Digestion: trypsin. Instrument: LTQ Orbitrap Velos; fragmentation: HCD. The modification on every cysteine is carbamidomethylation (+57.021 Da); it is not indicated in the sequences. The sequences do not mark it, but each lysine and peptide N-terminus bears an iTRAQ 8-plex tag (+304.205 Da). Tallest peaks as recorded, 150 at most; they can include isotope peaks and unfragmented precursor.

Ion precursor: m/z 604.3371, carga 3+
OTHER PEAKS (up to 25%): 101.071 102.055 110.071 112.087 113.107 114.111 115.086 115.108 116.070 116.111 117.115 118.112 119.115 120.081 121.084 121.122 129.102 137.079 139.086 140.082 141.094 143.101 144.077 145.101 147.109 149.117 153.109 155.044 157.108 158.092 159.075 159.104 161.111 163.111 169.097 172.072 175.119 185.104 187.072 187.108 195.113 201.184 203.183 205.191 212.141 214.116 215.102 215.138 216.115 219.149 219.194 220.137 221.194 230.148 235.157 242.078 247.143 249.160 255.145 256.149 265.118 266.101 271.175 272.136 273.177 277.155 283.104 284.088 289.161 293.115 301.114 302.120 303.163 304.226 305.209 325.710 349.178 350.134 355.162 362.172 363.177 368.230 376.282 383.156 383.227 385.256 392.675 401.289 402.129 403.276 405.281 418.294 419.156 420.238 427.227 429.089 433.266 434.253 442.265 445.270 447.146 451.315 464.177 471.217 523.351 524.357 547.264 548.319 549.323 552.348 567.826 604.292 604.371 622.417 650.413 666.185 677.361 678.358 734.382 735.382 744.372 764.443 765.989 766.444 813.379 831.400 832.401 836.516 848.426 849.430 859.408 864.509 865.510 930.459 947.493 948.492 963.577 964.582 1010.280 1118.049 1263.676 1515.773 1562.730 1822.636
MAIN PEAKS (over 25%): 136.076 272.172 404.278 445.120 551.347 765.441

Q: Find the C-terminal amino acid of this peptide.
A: That is arginine (R).

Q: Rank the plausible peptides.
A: VFVDVVNGEYIPR
Confidence: very high, 99%

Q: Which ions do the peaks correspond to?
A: 102.055 -> imm. E; 112.087 -> imm. R-NH3; 113.107 -> reporter ion; 114.111 -> reporter ion; 115.108 -> reporter ion; 116.111 -> reporter ion; 117.115 -> reporter ion; 118.112 -> reporter ion; 119.115 -> reporter ion; 121.122 -> reporter ion; 136.076 -> imm. Y; 137.079 -> imm. Y isotope; 144.077 -> int. NG-CO; 157.108 -> y1-H2O; 158.092 -> y1-NH3; 159.075 -> int. GE-CO; 172.072 -> int. NG; 175.119 -> y1; 187.072 -> int. GE; 187.108 -> int. VD-CO; 214.116 -> int. VN; 215.102 -> int. VD; 219.149 -> int. FV-CO; 247.143 -> int. FV; 249.160 -> int. YI-CO; 255.145 -> y2-NH3; 256.149 -> y2-NH3 isotope; 265.118 -> int. EY-CO; 272.172 -> y2; 273.177 -> y2 isotope; 277.155 -> int. YI; 283.104 -> int. NGE-H2O; 293.115 -> int. EY; 301.114 -> int. NGE; 302.120 -> int. NGE isotope; 305.209 -> intact tag; 350.134 -> int. GEY; 362.172 -> int. FVD; 363.177 -> int. FVD isotope; 368.230 -> y3-NH3; 376.282 -> a1; 385.256 -> y3; 404.278 -> b1; 405.281 -> b1 isotope; 464.177 -> int. NGEY; 523.351 -> a2; 524.357 -> a2 isotope; 548.319 -> y4; 549.323 -> y4 isotope; 551.347 -> b2; 552.348 -> b2 isotope; 622.417 -> a3; 650.413 -> b3; 677.361 -> y5; 678.358 -> y5 isotope; 734.382 -> y6; 735.382 -> y6 isotope; 765.441 -> b4; 766.444 -> b4 isotope; 831.400 -> y7-NH3; 832.401 -> y7-NH3 isotope; 836.516 -> a5; 848.426 -> y7; 849.430 -> y7 isotope; 864.509 -> b5; 865.510 -> b5 isotope; 930.459 -> y8-NH3; 947.493 -> y8; 948.492 -> y8 isotope; 963.577 -> b6; 964.582 -> b6 isotope; 1263.676 -> b9